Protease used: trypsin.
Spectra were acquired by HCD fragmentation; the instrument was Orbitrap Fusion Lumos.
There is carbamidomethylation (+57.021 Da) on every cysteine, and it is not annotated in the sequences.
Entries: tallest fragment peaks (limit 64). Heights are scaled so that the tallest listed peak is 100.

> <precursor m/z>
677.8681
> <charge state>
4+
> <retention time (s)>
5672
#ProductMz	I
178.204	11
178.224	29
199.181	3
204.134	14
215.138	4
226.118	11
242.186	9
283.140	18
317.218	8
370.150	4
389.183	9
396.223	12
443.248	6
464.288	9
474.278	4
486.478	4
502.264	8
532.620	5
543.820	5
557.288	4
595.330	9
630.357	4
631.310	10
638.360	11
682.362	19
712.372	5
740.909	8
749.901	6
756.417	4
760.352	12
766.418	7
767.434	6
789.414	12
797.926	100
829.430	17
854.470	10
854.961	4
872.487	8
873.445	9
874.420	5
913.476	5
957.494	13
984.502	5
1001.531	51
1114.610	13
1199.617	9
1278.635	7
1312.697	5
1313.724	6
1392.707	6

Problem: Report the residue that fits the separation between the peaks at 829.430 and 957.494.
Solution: The gap is 128.064, which matches glutamine (Q), residue mass 128.059.

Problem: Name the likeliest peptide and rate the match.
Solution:
* LKPQYLEELPGQLK[GG]QFSMFLGK, very high

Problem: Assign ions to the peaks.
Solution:
204.134  y2
226.118  int(PQ)
242.186  b2
283.140  int(PGQ)
317.218  y3
389.183  int(PQY)
396.223  int(LPGQ)
464.288  y4
502.264  int(PQYL)
595.330  y5
630.357  b5
631.310  int(PQYLE)
638.360  int(PGQLK[GG])
682.362  y6
712.372  y11-NH3(2+)
760.352  int(PQYLEE)
766.418  int(PGQLK[GG]Q)
789.414  y13-NH3(2+)
797.926  y13(2+)
829.430  y7
854.470  y14(2+)
872.487  b7
957.494  y8
984.502  b8-NH3
1001.531  b8
1114.610  b9
1199.617  y9
1312.697  y10